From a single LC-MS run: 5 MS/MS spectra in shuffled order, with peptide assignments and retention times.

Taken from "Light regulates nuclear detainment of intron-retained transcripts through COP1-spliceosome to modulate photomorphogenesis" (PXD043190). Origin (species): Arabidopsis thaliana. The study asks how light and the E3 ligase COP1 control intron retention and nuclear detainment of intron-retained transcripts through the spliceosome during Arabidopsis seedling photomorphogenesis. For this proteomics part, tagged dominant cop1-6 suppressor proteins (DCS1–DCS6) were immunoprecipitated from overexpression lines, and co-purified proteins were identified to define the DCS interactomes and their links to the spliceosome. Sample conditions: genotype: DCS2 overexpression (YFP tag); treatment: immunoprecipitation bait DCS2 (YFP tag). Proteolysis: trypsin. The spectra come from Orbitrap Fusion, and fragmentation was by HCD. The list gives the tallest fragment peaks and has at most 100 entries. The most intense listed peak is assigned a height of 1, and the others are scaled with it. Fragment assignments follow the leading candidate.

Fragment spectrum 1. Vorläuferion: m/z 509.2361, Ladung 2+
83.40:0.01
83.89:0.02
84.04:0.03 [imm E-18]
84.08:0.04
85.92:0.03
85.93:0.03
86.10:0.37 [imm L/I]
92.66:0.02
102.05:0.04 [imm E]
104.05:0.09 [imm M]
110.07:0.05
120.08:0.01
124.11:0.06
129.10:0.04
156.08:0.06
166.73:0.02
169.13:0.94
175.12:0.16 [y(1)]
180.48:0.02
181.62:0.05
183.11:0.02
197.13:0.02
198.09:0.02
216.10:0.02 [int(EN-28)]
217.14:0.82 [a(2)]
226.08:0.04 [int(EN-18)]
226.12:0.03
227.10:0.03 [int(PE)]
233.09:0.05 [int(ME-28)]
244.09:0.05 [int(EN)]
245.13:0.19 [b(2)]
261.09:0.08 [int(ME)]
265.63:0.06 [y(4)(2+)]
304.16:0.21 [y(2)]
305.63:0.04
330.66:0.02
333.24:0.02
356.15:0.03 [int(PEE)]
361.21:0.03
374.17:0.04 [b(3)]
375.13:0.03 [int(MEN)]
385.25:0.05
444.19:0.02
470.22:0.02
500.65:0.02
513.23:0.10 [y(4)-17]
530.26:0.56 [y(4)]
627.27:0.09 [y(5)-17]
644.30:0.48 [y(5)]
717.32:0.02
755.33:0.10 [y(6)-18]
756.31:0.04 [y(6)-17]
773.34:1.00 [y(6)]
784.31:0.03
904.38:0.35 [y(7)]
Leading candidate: LMENPEER [0.99]
Retention time: 25.0 min

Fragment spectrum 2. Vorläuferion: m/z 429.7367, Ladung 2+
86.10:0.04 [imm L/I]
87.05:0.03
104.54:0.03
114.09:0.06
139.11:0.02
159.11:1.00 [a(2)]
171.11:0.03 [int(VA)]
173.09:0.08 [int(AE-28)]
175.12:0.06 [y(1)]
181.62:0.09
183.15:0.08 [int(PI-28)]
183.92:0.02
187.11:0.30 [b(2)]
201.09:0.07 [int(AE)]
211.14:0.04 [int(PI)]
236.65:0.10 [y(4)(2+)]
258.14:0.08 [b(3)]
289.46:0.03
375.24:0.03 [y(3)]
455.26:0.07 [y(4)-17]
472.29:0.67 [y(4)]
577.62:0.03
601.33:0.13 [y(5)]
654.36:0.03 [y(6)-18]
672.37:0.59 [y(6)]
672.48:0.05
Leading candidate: SVAEPISR [0.99]
Retention time: 22.5 min

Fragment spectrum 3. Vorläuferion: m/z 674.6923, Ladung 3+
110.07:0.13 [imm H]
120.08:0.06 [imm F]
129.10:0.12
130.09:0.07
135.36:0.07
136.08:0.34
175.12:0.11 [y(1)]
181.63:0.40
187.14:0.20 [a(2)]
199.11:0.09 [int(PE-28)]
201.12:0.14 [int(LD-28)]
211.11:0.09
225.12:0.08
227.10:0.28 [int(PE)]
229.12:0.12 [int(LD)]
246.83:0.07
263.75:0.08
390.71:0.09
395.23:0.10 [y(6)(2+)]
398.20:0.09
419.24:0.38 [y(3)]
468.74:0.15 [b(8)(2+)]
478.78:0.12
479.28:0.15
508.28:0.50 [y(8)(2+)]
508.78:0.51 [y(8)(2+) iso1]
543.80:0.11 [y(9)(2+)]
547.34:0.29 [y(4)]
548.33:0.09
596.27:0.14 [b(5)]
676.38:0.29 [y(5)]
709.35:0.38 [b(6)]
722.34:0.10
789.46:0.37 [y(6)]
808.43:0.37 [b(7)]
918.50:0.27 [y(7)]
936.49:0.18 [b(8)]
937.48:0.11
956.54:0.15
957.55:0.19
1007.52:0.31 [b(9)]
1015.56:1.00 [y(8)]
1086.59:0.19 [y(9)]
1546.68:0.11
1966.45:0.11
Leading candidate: TLDHELVQAPELEKPFR [0.99]
Retention time: 76.0 min

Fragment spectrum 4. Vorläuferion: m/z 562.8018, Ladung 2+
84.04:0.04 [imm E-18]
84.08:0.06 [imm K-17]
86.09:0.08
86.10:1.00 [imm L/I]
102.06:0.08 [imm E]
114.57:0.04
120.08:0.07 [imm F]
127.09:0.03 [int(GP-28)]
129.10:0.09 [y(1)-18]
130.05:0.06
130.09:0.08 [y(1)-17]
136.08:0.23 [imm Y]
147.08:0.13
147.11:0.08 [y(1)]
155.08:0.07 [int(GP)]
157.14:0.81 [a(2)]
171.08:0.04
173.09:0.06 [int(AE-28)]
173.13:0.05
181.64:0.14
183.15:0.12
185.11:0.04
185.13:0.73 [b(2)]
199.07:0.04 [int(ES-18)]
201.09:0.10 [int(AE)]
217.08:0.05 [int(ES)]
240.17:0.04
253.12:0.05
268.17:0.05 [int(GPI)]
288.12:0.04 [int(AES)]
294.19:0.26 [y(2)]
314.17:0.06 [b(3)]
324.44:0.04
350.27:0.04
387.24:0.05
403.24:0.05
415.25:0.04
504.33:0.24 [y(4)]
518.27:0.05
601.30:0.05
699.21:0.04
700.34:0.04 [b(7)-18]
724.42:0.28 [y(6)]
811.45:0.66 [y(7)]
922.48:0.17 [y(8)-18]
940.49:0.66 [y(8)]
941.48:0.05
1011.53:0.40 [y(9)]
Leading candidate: LAESYGPIFK [0.99]
Retention time: 66.8 min

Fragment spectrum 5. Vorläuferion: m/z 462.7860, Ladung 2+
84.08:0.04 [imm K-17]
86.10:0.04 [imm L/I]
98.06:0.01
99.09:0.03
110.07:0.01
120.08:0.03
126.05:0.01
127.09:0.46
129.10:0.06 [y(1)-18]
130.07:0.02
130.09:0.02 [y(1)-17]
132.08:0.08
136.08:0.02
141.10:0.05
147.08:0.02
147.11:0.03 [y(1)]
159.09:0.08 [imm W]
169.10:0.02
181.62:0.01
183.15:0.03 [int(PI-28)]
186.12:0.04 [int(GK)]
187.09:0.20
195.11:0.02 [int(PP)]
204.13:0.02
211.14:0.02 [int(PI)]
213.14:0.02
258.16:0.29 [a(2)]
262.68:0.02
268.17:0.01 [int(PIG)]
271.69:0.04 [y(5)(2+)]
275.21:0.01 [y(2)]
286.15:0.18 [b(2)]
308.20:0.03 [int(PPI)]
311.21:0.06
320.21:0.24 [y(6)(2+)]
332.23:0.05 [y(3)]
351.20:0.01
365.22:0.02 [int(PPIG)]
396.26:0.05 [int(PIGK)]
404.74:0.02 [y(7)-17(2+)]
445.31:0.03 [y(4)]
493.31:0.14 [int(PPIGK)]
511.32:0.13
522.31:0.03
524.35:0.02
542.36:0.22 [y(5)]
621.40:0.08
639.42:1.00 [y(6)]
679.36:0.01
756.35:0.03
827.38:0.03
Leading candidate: VWPPIGKK [0.99]
Retention time: 34.2 min